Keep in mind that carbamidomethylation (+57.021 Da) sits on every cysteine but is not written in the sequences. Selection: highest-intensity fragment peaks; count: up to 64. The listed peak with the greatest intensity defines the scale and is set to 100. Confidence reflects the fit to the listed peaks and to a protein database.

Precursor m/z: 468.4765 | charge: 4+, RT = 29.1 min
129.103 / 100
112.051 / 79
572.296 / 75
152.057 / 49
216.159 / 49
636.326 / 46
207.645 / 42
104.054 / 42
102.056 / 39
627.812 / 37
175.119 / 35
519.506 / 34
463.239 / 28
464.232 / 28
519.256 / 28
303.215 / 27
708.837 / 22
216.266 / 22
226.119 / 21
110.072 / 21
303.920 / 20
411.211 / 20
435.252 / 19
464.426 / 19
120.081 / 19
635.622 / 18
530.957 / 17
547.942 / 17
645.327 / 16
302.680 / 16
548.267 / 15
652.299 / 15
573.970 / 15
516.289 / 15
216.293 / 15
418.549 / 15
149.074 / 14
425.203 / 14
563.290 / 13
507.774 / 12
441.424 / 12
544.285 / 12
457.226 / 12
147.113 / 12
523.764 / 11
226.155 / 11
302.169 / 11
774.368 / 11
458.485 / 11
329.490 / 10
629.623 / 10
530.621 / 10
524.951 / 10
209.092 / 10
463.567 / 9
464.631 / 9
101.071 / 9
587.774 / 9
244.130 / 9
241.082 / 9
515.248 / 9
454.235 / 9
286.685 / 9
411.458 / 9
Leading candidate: DNPKIETSHMDGTNRR
Estimated confidence: 90%
Mods: none | Mass error: +0.9 ppm | Explained intensity: 19% | Backbone bonds with an ion: 8 of 15 | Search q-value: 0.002 | Measured neutral mass: 1869.877 Da | Order taken from the database: D1-N2, P3-K4, T7-S8, M10-D11, G12-R15
Peak labels: 175.119 [y1], 302.169 [y5 2+], 425.203 [y7 2+], 329.490 [y8 3+], 587.774 [y10 2+], 652.299 [y11 2+], 708.837 [y12 2+], 547.942 [y14 3+], 411.211 [y14 4+], 102.056 [immonium E], 104.054 [immonium M], 110.072 [immonium H], 411.458 [y14 4+ isotope]

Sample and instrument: The specimen is from Mus musculus. Recorded for this sample: genotype: wild type; health: healthy. Protease used: trypsin. Instrument and fragmentation method: Q Exactive HF-X, HCD.